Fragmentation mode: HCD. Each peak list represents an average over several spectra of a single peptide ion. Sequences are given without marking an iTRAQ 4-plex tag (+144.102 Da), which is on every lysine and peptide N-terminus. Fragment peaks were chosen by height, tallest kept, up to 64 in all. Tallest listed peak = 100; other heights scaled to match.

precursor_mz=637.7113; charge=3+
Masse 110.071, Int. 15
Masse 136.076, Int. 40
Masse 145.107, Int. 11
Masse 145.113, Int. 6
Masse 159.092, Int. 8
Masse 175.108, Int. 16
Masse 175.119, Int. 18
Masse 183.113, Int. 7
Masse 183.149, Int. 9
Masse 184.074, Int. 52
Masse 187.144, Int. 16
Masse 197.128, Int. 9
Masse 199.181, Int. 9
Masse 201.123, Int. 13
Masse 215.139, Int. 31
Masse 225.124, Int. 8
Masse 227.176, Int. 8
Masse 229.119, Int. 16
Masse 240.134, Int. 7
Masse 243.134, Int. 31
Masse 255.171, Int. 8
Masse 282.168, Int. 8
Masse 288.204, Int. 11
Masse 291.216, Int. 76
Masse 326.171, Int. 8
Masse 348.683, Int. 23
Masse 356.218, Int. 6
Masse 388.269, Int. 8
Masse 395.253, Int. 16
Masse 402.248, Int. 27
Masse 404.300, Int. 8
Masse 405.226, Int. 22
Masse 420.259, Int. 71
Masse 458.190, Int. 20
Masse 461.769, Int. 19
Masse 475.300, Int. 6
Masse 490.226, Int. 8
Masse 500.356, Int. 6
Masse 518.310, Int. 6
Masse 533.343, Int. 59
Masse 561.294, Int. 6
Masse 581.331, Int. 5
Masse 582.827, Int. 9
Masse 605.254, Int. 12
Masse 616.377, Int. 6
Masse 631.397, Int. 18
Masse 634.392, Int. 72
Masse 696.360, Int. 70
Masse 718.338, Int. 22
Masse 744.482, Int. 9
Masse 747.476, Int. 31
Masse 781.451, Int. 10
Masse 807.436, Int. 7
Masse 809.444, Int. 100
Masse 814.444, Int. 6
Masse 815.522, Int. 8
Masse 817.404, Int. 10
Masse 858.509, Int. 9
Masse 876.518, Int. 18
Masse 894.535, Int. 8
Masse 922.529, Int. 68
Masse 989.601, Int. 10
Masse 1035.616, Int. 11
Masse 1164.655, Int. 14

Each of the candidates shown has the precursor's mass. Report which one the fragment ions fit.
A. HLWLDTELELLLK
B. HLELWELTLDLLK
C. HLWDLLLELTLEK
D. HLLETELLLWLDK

Answer: C
A count of matched b and y ions gives 7 for A, 4 for B, 20 for C and 3 for D.

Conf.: secure
Fragment matches:
ion	m/z
b5	809.44
y1	291.22
y4	634.39
y2	420.26
b4	696.36
b6	922.53
y3	533.34
internal LE	243.13
internal LT	215.14
y5	747.48
y2-H2O	402.25
b4 2+	348.68
b5 2+	405.23
b6 2+	461.77
y6	876.52
internal DL	229.12
b2	395.25
internal LT-CO	187.14
H immonium	110.07
b8	1164.66
internal DL-CO	201.12
b7	1035.62
tag ion	145.11
a5	781.45
y7	989.60
internal LT-H2O	197.13
internal LL-CO	199.18
y6-H2O	858.51
b8 2+	582.83
W immonium	159.09
internal LL	227.18
internal LE-H2O	225.12
a6	894.54
b1	282.17
internal LLE	356.22
b7 2+	518.31
y4-H2O	616.38
b3	581.33